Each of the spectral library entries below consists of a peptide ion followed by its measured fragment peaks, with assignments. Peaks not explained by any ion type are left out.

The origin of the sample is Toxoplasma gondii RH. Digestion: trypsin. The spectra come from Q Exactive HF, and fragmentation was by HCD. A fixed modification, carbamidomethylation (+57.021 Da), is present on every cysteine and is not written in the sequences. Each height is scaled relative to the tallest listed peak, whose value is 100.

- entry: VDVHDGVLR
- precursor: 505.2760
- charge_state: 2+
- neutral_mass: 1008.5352
mz, Abund, label
72.082, 63, imm. V
86.097, 36, imm. L/I
110.072, 64, imm. H
158.093, 6, y_1-NH3
175.120, 31, y_1
187.108, 15, a_2
209.141, 5, internal VH-CO
215.103, 24, b_2
237.135, 16, internal VH
253.093, 11, internal HD
271.177, 5, y_2-NH3
272.125, 4, internal DGV
288.204, 4, y_2
339.688, 4, y_6-H2O++
348.694, 100, y_6++
352.161, 8, internal DVH
398.228, 24, y_7++
409.186, 6, internal VHDG
444.294, 51, y_4
455.743, 23, y_8++
559.322, 63, y_5
696.383, 31, y_6
795.449, 10, y_7
910.478, 8, y_8
$$$$
How sure: 99%

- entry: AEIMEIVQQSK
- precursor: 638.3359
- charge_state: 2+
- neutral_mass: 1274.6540
mz, Abund, label
102.056, 13, imm. E
104.054, 13, imm. M
129.102, 10, y_1-H2O
147.112, 11, y_1
173.093, 36, a_2
201.087, 100, b_2
228.135, 14, internal VQ
234.146, 12, y_2
261.091, 23, internal ME
314.170, 30, b_3
362.204, 19, y_3
374.175, 16, internal EIM
472.253, 11, y_4-H2O
473.238, 18, y_4-NH3
490.265, 24, y_4
589.332, 29, y_5
702.414, 32, y_6
813.433, 11, y_7-H2O
831.455, 27, y_7
962.502, 31, y_8
$$$$
How sure: 99%